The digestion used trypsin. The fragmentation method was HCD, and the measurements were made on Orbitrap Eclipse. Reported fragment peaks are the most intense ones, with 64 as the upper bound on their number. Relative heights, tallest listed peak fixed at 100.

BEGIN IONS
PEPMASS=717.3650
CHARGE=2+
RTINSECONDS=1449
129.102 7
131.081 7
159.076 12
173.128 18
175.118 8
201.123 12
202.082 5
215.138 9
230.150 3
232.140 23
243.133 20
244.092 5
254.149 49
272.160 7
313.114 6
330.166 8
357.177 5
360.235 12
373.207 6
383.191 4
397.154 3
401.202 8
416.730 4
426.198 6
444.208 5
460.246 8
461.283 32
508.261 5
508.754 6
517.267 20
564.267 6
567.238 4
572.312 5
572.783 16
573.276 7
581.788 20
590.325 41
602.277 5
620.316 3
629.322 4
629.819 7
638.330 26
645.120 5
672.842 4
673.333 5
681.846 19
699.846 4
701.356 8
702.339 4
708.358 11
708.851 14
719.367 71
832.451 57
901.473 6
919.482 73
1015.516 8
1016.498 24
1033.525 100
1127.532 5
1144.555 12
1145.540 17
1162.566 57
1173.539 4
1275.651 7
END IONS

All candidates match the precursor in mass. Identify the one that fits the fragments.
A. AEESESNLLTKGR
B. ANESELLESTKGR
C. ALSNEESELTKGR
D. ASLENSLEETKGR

ASLENSLEETKGR, listed as D. Matched b and y ions: 5 for A, 5 for B, 10 for C and 21 for D.

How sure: 99%
Fragment ions: y1 = 175.118; y2 = 232.140; y3 = 360.235; y4 = 461.283; y5 = 590.325; y6 = 719.367; y7 = 832.451; y7(2+) = 416.730; y8 = 919.482; y8(2+) = 460.246; y9 = 1033.525; y9(2+) = 517.267; y10 = 1162.566; y10(2+) = 581.788; y11 = 1275.651; y11(2+) = 638.330; y12(2+) = 681.846; b2 = 159.076; b3 = 272.160; b4 = 401.202; b6 = 602.277; y5-18 = 572.312; y6-18 = 701.356; y6-17 = 702.339; y8-18 = 901.473; y9-18 = 1015.516; y9-17 = 1016.498; y9-18(2+) = 508.261; y9-17(2+) = 508.754; y10-18 = 1144.555; y10-17 = 1145.540; y10-18(2+) = 572.783; y10-17(2+) = 573.276; y11-18(2+) = 629.322; y11-17(2+) = 629.819; y12-18(2+) = 672.842; y12-17(2+) = 673.333; b3-18 = 254.149; b4-18 = 383.191; a2 = 131.081; a4 = 373.207; precursor-18(2+) = 708.358; precursor-17(2+) = 708.851; internal SL-28 = 173.128; internal SL = 201.123; internal NS = 202.082; internal LE-28 = 215.138; internal TK = 230.150; internal LE = 243.133; internal EN = 244.092; internal SLE = 330.166; internal LEN = 357.177; internal SLEN = 444.208